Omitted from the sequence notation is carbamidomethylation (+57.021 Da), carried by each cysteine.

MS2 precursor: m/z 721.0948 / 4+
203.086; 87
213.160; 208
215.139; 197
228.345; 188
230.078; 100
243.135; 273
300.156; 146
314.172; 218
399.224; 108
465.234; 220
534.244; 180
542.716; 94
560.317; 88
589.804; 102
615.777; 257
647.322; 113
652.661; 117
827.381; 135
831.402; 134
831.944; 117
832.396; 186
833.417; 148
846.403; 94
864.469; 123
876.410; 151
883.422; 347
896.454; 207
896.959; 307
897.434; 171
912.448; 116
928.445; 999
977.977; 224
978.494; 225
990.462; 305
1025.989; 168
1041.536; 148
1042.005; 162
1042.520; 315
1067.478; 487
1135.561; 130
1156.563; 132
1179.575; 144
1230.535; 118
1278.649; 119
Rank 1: IEAANDGEGAYEAELAVHLPPGAHYMR
ID confidence: uncertain
Neutral mass: 2880.350 Da
Fragment assignments: [(928.445, "y8+"), (243.135, "b2+"), (314.172, "b3+"), (215.139, "a2+"), (1025.989, "b20++"), (1041.536, "y9+"), (831.402, "y7+"), (589.804, "y10++")]

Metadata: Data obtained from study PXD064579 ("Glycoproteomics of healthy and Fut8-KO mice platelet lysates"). In terms of species, the sample is from Mus musculus. Conditions of this sample: material: platelet lysate; extract: HILIC glycopeptide enrichment of tryptic peptides. Enzymatic digestion was performed using trypsin. Data were collected with HCD fragmentation on Orbitrap Exploris 480.